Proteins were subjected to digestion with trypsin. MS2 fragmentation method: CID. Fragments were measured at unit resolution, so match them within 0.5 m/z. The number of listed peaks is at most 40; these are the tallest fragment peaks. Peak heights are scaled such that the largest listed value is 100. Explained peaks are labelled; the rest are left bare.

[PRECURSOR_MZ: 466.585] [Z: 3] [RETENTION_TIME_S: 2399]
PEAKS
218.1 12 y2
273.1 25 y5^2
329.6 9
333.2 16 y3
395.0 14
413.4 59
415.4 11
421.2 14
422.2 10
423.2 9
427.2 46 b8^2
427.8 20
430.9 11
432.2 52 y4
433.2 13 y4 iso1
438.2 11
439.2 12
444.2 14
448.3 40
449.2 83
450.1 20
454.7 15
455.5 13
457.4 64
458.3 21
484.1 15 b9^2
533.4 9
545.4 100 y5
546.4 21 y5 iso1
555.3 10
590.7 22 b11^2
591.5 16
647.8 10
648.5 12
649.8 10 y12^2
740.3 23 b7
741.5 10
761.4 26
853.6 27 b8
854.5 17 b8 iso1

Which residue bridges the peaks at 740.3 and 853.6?
That is a gap of 113.3, so it matches leucine or isoleucine (L/I) (residue mass 113.1).

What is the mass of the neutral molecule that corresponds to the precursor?
Result 1396.733 Da; calc: (m/z − 1.00728) × 3.

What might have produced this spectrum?
VPHGEYGIIVDAK, probability 99%

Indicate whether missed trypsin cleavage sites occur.
No, none.

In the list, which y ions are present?
y2, y3, y4, y5 and y12.